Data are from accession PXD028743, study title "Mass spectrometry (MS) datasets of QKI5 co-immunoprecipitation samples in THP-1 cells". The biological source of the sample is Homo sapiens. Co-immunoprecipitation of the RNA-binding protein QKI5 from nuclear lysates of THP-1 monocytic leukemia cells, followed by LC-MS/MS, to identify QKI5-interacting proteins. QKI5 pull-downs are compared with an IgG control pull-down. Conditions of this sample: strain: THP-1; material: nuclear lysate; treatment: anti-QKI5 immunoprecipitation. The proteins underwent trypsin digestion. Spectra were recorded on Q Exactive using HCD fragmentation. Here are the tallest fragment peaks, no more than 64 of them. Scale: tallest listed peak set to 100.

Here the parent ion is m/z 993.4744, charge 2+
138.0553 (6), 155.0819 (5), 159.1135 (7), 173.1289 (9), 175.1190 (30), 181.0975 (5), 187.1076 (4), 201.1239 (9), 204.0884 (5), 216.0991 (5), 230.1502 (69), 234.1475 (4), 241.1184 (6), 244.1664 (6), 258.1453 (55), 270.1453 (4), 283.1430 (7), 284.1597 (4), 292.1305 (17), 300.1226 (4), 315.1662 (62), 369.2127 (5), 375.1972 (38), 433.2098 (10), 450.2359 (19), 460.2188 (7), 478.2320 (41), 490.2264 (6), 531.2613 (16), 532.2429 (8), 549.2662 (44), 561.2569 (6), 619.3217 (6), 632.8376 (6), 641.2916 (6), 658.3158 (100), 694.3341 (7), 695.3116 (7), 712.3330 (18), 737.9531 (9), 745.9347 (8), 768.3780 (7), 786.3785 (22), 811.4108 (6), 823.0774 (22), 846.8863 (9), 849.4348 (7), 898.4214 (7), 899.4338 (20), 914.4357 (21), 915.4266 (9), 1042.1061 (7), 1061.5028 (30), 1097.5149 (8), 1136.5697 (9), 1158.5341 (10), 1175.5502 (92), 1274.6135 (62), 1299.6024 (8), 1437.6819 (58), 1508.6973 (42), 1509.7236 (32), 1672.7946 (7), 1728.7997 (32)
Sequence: (cam)-SLGYAYVNFQQPADAER
P(correct): 60%
Identified fragments: 175.1190 (y1+), 230.1502 (a2+), 258.1453 (b2+), 292.1305 (int. GYA), 315.1662 (b3+), 375.1972 (y3+), 450.2359 (a4+), 460.2188 (b4-H2O+), 478.2320 (b4+), 490.2264 (y4+), 531.2613 (y9++), 549.2662 (b5+), 561.2569 (y5+), 641.2916 (y6-NH3+), 658.3158 (y6+), 712.3330 (b6+), 786.3785 (y7+), 811.4108 (b7+), 914.4357 (y8+), 1061.5028 (y9+), 1158.5341 (y10-NH3+), 1175.5502 (y10+), 1274.6135 (y11+), 1437.6819 (y12+), 1508.6973 (y13+), 1728.7997 (y15+)